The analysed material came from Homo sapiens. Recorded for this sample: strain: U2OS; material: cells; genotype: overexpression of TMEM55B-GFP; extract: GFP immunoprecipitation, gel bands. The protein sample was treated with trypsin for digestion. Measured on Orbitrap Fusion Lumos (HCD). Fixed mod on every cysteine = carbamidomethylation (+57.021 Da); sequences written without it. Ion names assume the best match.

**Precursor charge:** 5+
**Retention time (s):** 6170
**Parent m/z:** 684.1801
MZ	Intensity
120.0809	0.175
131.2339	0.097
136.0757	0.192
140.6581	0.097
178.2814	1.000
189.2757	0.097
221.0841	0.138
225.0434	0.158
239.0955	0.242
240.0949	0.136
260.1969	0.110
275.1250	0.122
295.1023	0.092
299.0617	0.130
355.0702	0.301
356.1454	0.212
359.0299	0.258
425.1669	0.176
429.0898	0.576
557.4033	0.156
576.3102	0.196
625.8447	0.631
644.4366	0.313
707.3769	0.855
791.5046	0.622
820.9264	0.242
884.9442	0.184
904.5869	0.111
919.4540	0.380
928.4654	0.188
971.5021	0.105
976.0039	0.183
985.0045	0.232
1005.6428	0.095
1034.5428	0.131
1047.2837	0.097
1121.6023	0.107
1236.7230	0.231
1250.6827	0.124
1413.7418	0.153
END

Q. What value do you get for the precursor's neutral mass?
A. That works out to 3415.864 Da: (m/z − 1.00728) × 5.

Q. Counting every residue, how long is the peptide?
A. Number of residues: 30.

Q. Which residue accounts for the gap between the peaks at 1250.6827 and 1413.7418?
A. The difference is 163.0591, which corresponds to tyrosine (Y), residue mass 163.0633.

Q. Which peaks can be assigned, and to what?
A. Imm-F = 120.08; Imm-Y = 136.08; y2 = 260.20; b2 = 275.13; int. PEE = 356.15; y5 = 557.40; b9(2+) = 576.31; b10(2+) = 625.84; y6 = 644.44; b5 = 707.38; y7 = 791.50; b14(2+) = 884.94; y8 = 904.59; b15-H2O(2+) = 919.45; b15(2+) = 928.47; b16-H2O(2+) = 976.00; b16(2+) = 985.00; y9 = 1005.64; b17(2+) = 1034.54; y12 = 1236.72; b10 = 1250.68; b11 = 1413.74

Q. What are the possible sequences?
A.
1. HHYLRPSLFVYPEESLVIGSSTLFSALLIK (prob. 0.99)